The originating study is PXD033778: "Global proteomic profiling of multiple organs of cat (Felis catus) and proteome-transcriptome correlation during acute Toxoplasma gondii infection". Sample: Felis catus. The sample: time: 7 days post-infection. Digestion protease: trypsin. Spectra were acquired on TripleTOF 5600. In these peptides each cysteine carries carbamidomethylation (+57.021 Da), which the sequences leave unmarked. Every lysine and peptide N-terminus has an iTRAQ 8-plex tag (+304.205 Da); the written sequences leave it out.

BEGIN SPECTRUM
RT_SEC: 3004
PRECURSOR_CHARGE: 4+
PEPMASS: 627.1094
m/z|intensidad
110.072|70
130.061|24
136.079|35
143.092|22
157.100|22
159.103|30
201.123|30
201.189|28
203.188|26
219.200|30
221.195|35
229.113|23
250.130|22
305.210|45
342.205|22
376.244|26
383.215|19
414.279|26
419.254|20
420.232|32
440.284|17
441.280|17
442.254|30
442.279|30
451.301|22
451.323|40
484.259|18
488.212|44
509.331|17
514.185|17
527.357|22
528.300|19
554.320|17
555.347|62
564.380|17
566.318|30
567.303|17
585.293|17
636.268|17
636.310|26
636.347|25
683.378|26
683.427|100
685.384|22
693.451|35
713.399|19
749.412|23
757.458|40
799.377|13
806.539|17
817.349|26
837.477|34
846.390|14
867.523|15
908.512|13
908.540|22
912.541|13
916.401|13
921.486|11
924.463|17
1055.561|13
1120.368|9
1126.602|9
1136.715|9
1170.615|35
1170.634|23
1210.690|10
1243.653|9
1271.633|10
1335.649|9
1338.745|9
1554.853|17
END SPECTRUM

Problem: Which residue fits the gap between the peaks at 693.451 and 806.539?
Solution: Observed difference: 113.088. Matching residue: leucine or isoleucine (L/I). Residue mass: 113.084.

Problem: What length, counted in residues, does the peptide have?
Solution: Number of residues: 17.

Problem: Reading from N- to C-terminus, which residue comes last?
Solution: Residue: lysine (K).

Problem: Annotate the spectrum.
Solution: 110.072 is immonium H; 342.205 is b3++; 414.279 is a1; 419.254 is b5++; 442.279 is b1; 451.301 is y5-H2O++; 451.323 is y1; 527.357 is a2; 528.300 is b7++; 555.347 is b2; 636.347 is b9++; 683.427 is b3; 693.451 is y3; 806.539 is y4; 837.477 is b5; 908.512 is b6; 1170.615 is b8

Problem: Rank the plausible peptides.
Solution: HIQPGAFDTLDSLLELK, very high, 99%

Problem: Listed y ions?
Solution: y1, y3 and y4.

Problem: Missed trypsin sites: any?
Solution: It has none.

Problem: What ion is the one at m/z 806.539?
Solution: The ion y4 accounts for m/z 806.539: the last 4 residues (LELK), charge 1+.